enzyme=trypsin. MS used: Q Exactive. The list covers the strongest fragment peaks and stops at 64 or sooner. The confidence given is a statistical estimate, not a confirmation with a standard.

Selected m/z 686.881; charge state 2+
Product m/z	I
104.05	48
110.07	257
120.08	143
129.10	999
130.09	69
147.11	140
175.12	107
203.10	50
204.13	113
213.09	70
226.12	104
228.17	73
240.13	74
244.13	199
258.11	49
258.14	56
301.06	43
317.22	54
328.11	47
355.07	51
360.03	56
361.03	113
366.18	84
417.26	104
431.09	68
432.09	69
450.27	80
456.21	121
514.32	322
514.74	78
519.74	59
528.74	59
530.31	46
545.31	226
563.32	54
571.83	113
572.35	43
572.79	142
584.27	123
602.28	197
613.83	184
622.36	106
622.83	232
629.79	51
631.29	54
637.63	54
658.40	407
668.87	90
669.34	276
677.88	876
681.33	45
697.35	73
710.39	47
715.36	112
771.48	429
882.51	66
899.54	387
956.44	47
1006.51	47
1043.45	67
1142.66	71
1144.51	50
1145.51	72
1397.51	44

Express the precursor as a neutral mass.
1371.747 Da, where the mass equals 2 times (m/z − 1.00728).

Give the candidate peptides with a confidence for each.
{"ETDKQILQNRK": 0.99}

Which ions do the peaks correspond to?
147.11 → y1 +K
417.26 → y3 +NR
545.31 → y4 +Q
658.40 → y5 +L
771.48 → y6 +I
899.54 → y7 +Q
450.27 → y7++
514.32 → y8++ +K
1142.66 → y9 +D
571.83 → y9++
622.36 → y10++ +T
602.28 → b5
715.36 → b6 +I
613.83 → b10++
129.10 → y1-H2O
130.09 → y1-NH3
882.51 → y7-NH3
563.32 → y9-NH3++
213.09 → b2-H2O
328.11 → b3-H2O
456.21 → b4-H2O
584.27 → b5-H2O
697.35 → b6-H2O
203.10 → a2
677.88 → parent-H2O++
244.13 → internal-DK

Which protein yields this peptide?
Unconventional myosin-VI (MYO6, Q9UM54, Homo sapiens), residues 286 to 296; it is shared, with other genes numbering 1.